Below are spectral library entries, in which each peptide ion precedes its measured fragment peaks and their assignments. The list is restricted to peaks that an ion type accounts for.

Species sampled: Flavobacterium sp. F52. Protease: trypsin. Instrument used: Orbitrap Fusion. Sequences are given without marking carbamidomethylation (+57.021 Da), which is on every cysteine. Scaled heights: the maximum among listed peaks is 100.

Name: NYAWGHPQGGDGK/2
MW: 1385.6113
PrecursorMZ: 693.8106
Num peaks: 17
204.138 10 y_2
278.112 27 b_2
349.148 36 b_3
358.133 9 int. QGGD
433.209 16 y_5
555.260 51 y_11++
592.253 26 b_5
636.789 24 y_12++
658.312 100 y_7
685.296 93 prec-NH3++
701.310 10 a_6
729.306 47 b_6
795.370 21 y_8
852.396 87 y_9
954.414 11 b_8
1038.467 35 y_10
1109.511 34 y_11
Estimated probability: 99%